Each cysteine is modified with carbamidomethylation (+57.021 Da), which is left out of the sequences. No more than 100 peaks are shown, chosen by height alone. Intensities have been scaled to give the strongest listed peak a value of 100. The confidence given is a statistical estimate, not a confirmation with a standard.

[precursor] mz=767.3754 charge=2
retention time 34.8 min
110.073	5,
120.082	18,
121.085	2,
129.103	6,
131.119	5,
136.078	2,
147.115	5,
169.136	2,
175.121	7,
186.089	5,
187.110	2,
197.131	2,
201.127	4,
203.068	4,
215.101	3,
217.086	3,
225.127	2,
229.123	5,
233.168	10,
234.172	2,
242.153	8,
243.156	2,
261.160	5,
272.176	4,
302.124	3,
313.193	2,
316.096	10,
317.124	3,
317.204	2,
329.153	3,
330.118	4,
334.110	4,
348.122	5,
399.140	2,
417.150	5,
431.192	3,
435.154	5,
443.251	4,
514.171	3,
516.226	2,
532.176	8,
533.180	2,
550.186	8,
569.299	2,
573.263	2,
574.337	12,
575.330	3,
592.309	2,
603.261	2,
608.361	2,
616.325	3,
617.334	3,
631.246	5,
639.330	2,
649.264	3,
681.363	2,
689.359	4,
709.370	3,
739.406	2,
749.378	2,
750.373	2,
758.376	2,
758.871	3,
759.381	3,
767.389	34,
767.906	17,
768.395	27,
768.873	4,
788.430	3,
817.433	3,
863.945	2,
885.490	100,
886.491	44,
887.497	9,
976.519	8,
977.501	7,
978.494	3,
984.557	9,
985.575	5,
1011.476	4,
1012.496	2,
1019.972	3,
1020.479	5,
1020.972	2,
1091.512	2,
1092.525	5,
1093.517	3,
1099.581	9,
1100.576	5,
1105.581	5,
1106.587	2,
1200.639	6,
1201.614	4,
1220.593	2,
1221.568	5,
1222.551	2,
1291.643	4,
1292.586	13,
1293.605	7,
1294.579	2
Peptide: DSMTDVPVDTGVAAR (confident)
Formula: C62H104N18O25S; Error: +14.4 ppm; Bonds covered: 9 of 14; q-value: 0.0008; Protein match: Tumor protein D54 (TPD52L2, O43399); Location: 20-34; Observed mass: 1532.736 Da; Specificity: one end was not made by the enzyme
Matched peaks: {"175.12": "y1 +R", "574.34": "y6", "689.36": "y7 +D", "788.43": "y8 +V", "885.49": "y9 +P", "443.25": "y9++", "984.56": "y10 +V", "1099.58": "y11 +D", "1200.64": "y12 +T", "203.07": "b2 +DS", "334.11": "b3 +M", "435.15": "b4 +T", "550.19": "b5 +D", "649.26": "b6 +V", "592.31": "y12-NH3++", "316.10": "b3-H2O", "417.15": "b4-H2O", "532.18": "b5-H2O", "631.25": "b6-H2O", "758.38": "precursor-H2O++", "758.87": "precursor-NH3++", "169.14": "int(VP-CO)", "197.13": "int(VP)", "217.09": "int(TD)", "242.15": "int(VAA)", "569.30": "int(PVDTGV)", "243.16": "int(VAA) 13C", "533.18": "b5-H2O 13C", "886.49": "y9 13C", "887.50": "y9 13C2", "1100.58": "y11 13C"}

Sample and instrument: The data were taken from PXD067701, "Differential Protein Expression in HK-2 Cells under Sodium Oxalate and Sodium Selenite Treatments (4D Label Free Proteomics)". The biological material was derived from Homo sapiens. Sample conditions: strain: HK-2; material: cells. Protein digestion was performed with trypsin. Instrument: Q Exactive, HCD.